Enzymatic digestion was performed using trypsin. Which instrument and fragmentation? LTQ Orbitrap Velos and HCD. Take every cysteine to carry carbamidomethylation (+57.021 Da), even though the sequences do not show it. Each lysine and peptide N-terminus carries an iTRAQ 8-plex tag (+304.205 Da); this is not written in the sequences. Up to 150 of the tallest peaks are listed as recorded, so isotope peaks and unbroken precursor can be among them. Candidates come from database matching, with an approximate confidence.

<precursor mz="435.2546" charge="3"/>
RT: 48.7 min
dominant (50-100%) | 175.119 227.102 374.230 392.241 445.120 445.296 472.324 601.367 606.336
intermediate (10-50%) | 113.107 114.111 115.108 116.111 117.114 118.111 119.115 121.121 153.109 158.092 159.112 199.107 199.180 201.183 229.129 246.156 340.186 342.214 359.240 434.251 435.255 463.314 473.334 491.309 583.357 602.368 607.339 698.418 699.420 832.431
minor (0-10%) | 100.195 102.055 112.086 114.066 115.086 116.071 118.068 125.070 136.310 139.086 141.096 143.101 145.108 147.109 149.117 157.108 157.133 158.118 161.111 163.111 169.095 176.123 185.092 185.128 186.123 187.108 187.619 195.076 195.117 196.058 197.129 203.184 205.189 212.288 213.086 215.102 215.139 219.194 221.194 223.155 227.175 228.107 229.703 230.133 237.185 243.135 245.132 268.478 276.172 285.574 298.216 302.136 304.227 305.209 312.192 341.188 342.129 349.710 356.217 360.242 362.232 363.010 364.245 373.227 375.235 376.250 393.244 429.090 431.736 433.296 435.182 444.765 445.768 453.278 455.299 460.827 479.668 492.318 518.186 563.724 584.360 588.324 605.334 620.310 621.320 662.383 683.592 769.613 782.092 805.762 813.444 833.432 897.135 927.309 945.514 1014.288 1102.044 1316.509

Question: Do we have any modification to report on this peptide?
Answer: None to report.

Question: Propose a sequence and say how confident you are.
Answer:
- SVDPEIIAR | high, 99%

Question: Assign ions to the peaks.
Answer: 175.12 [y1] | 246.16 [y2] | 359.24 [y3] | 472.32 [y4] | 601.37 [y5] | 698.42 [y6] | 349.71 [y6^2] | 813.44 [y7] | 392.24 [b1] | 491.31 [b2] | 606.34 [b3] | 832.43 [b5] | 945.51 [b6] | 157.11 [y1-H2O] | 158.09 [y1-NH3] | 229.13 [y2-NH3] | 342.21 [y3-NH3] | 455.30 [y4-NH3] | 583.36 [y5-H2O] | 588.32 [b3-H2O] | 364.25 [a1] | 463.31 [a2] | 435.26 [prec^3] | 157.13 [int IA-CO] | 185.09 [int DP-CO] | 185.13 [int IA] | 187.11 [int VD-CO] | 199.11 [int PE-CO] | 199.18 [int II-CO] | 213.09 [int DP] | 215.10 [int VD] | 215.14 [int EI-CO] | 227.10 [int PE] | 227.18 [int II] | 243.14 [int EI] | 298.22 [int IIA] | 340.19 [int PEI] | 342.13 [int DPE] | 356.22 [int EII] | 102.06 [E immonium] | 112.09 [R-NH3 immonium] | 305.21 [cleaved tag] | 113.11 [reporter ion] | 114.11 [reporter ion] | 115.11 [reporter ion] | 116.11 [reporter ion] | 117.11 [reporter ion] | 118.11 [reporter ion] | 119.12 [reporter ion] | 121.12 [reporter ion] | 176.12 [y1 M+1] | 228.11 [int PE M+1] | 230.13 [y2-NH3 M+1] | 341.19 [int PEI M+1] | 360.24 [y3 M+1] | 393.24 [b1 M+1] | 473.33 [y4 M+1] | 492.32 [b2 M+1] | 584.36 [y5-H2O M+1] | 602.37 [y5 M+1] | 607.34 [b3 M+1] | 699.42 [y6 M+1] | 833.43 [b5 M+1]